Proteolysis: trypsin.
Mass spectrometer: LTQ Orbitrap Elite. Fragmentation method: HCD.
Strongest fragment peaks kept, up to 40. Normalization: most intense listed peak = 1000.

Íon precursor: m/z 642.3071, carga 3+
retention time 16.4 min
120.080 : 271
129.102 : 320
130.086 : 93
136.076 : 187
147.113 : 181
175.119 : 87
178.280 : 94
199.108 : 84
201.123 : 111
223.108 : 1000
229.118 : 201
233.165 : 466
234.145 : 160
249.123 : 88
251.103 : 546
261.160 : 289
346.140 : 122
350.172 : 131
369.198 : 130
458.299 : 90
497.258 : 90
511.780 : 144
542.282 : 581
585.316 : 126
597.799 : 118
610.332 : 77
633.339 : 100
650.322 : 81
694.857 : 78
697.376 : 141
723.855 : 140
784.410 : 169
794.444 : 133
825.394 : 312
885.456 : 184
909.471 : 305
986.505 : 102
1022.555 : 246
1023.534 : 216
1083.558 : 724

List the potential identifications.
SYVEFSEPTTSSLQHGR (99%)

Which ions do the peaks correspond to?
Imm-F: 120.080
Imm-Y: 136.076
y1: 175.119
internal PT: 199.108
internal SL: 201.123
a2: 223.108
internal VE: 229.118
b2: 251.103
b3: 350.172
y3: 369.198
y4: 497.258
y10++: 542.282
y11-H2O++: 597.799
y12++: 650.322
y6: 697.376
y13++: 723.855
y7: 784.410
y8: 885.456
y9: 986.505
y10: 1083.558

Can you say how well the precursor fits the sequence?
Theory gives m/z 642.3060; the error is then +1.7 ppm.

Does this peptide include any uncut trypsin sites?
None were missed.

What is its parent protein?
Beta/gamma crystallin domain-containing protein 3 (Crybg3, Q80W49), residues 229 to 245.

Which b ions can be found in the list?
b2 and b3.